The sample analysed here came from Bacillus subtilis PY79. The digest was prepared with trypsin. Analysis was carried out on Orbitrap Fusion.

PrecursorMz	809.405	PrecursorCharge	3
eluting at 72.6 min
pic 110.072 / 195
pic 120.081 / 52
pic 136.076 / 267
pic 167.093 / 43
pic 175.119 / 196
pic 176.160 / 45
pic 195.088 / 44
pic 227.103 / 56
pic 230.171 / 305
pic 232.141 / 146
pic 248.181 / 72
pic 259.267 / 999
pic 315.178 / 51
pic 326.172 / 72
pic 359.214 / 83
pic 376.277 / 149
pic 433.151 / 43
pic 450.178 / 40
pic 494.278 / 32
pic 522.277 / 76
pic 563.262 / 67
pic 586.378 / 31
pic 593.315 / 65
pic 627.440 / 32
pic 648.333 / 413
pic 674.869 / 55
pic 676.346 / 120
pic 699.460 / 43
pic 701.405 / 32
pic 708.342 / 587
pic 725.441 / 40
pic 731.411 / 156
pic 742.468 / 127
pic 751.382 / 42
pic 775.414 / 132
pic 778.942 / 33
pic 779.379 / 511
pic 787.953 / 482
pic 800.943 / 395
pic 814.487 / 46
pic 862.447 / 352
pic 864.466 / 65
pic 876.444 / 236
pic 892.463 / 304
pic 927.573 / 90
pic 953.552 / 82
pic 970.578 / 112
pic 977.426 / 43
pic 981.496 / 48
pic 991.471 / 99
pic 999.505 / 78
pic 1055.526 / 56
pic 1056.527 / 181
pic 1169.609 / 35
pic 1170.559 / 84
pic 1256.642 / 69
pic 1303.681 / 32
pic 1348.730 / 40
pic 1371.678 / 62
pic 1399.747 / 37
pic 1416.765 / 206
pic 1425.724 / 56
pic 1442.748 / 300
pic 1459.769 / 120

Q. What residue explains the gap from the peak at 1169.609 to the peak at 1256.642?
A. The step is 87.033; serine (S) has residue mass 87.032 and matches it.

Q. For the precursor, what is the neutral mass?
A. Neutral mass: 2425.193 Da; formula: (m/z − 1.00728) × 3.

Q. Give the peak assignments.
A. 175.119 = y1 +R; 450.178 = y3 +C(cam)D; 563.262 = y4 +I; 676.346 = y5 +L; 775.414 = y6 +V; 862.447 = y7 +S; 999.505 = y8 +H; 1056.527 = y9 +G; 1169.609 = y10 +L; 1256.642 = y11 +S; 1371.678 = y12 +D; 359.214 = b1 +(tmt)-E; 522.277 = b2 +Y; 593.315 = b3 +A; 708.342 = b4 +D; 779.379 = b5 +A; 892.463 = b6 +L; 1055.526 = b7 +Y; 1170.559 = b8 +D; 433.151 = y3-NH3; 981.496 = y8-H2O; 494.278 = a2; 751.382 = a5; 864.466 = a6; 167.093 = internal GH-CO; 195.088 = internal GH; 110.072 = imm. H; 136.076 = imm. Y; 230.171 = cleaved tag

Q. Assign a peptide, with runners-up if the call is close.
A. (tmt)-EYADALYDSLGHSVLIC(cam)DR
Posterior probability: 0.90

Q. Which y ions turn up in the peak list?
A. y1, y3, y4, y5, y6, y7, y8, y9, y10, y11 and y12.